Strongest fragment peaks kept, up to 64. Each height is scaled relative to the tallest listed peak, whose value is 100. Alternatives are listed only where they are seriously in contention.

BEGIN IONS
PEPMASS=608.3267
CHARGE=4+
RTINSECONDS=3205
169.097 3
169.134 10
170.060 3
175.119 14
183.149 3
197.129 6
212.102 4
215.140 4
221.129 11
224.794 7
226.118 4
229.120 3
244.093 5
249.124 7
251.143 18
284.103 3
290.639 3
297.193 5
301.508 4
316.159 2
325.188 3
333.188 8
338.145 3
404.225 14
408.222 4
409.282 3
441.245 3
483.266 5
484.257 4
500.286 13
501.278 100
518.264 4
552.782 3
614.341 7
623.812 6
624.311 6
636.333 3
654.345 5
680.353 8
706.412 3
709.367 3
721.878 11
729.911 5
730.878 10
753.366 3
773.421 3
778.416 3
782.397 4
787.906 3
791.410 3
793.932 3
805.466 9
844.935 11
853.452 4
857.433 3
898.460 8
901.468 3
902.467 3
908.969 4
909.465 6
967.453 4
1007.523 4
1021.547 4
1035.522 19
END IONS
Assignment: DDIRDALVHPGGLTLDQLPAGTR
ID confidence: 0.99
Matched intensity: 66%
Backbone bonds with an ion: 11 of 22
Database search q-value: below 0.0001
Precursor neutral mass: 2429.278 Da
Stretches of unproven order: D1-V8, P10-G12, L15-D16, G21-T22
Peak assignments: y5 at 501.278, b9 at 1035.522, y5(2+) at 251.143, y4 at 404.225, y1 at 175.119, b14-H2O(2+) at 721.878, b16(2+) at 844.935, b14(2+) at 730.878, b8 at 898.460, b13(2+) at 680.353, y3 at 333.188, int. LT-H2O at 197.129, b17(2+) M+1 at 909.465, b12(2+) M+1 at 624.311, b12(2+) at 623.812, y5-H2O at 483.266, int. DQ at 244.093, y5-NH3 at 484.257, b17(2+) at 908.969, b9(2+) at 518.264, int. PGG at 212.102, int. LT at 215.140, a9 at 1007.523, int. PAG at 226.118, int. DI at 229.120, int. PGGL at 325.188, int. PA at 169.097, b15-H2O(2+) at 778.416, y3-NH3 at 316.159

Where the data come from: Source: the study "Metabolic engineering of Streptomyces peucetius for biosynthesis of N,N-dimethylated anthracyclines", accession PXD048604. The sample is from Streptomyces peucetius subsp. caesius. Cleaved with trypsin. Measured on Q Exactive HF (HCD).